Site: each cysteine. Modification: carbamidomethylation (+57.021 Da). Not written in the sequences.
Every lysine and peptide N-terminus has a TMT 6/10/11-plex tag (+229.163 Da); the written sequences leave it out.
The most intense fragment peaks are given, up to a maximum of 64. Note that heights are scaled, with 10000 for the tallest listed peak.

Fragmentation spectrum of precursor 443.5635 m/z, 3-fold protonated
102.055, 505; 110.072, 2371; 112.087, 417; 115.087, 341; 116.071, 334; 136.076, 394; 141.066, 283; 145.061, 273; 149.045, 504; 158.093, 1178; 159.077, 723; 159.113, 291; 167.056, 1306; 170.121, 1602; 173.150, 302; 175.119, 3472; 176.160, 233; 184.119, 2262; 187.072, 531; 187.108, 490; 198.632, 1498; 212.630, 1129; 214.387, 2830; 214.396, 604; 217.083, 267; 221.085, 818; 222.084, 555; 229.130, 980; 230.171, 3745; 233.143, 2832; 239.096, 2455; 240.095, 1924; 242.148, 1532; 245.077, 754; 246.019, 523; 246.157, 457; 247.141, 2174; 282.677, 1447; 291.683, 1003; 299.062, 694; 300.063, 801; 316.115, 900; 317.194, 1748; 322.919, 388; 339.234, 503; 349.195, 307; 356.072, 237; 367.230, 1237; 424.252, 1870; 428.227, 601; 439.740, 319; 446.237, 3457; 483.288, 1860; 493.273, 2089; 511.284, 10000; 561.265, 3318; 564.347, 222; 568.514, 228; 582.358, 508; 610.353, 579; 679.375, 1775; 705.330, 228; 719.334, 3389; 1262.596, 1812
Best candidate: HGSVSADEAAR
Confidence: 0.99
PTMs: only the fixed ones
Molecular formula: C51[13C]4H90N17[15N]O20
Precursor error: +0.3 ppm
Share of listed intensity explained: 67%
Bond coverage: 10 of 10
Protein match: Ceroid-lipofuscinosis neuronal protein 6 (CLN6, Q9NWW5)
Protein's organism: Homo sapiens
Neutral mass: 1327.669 Da
Residues the ladder does not order: none
Ion assignments: [(175.12, "y1+ +R"), (246.16, "y2+ +A"), (317.19, "y3+ +A"), (446.24, "y4+ +E"), (561.27, "y5+ +D"), (719.33, "y7+ +SA"), (367.23, "b1+ +H"), (184.12, "b1++"), (424.25, "b2+ +G"), (212.63, "b2++"), (511.28, "b3+ +S"), (610.35, "b4+ +V"), (349.20, "b5++ +S"), (158.09, "y1-NH3+"), (229.13, "y2-NH3+"), (428.23, "y4-H2O+"), (493.27, "b3-H2O+"), (247.14, "b3-H2O++"), (679.38, "b5-H2O+"), (339.23, "a1+"), (483.29, "a3+"), (582.36, "a4+"), (141.07, "int(SA-H2O)"), (145.06, "int(GS)"), (159.08, "int(SA)"), (159.11, "int(SV-CO)"), (187.07, "int(AD)"), (187.11, "int(SV)"), (217.08, "int(DE-CO)"), (245.08, "int(DE)"), (316.12, "int(ADE)"), (102.06, "immonium E"), (110.07, "immonium H"), (112.09, "immonium R-NH3"), (230.17, "intact tag")]

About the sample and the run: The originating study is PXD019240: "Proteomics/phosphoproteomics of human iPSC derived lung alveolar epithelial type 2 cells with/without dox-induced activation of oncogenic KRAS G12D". The biological material was derived from Homo sapiens. The sample: strain: iPSC line with NKX2-1 GFP and SFTPC tdTomato reporters; material: iPSC-derived alveolar epithelial type 2 cells; genotype: doxycycline-inducible KRAS G12D in AAVS1; extract: whole proteome; tmt mix: doxycycline vs vehicle. Digested with trypsin. Recorded on Q Exactive HF-X. Charge deconvolution was applied to those fragments whose charge was readable.